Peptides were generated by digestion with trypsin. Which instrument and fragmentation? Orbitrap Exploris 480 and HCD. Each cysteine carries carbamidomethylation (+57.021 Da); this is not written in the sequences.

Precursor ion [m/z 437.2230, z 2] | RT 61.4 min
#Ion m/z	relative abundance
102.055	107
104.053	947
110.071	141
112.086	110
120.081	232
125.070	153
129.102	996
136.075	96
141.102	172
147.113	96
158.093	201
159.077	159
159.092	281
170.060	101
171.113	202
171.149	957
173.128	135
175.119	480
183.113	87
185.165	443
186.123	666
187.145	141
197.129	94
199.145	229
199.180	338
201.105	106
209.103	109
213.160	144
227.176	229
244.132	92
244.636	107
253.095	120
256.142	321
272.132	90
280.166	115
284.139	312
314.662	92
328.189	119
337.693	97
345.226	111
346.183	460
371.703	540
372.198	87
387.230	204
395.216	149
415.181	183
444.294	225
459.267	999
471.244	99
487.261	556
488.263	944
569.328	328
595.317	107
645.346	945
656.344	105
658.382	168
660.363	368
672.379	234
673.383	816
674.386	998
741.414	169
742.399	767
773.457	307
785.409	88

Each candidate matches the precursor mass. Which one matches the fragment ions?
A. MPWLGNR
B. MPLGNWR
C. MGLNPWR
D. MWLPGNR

Choice A, MPWLGNR.

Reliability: 98%
Explained peaks:
- 175.119: y(1)
- 346.183: y(3)
- 459.267: y(4)
- 645.346: y(5)
- 742.399: y(6)
- 371.703: y(6)++
- 415.181: b(3)
- 158.093: y(1)-NH3
- 272.132: y(2)-NH3
- 314.662: y(5)-NH3++
- 201.105: a(2)
- 104.053: immonium M
- 112.086: immonium R-NH3
- 159.092: immonium W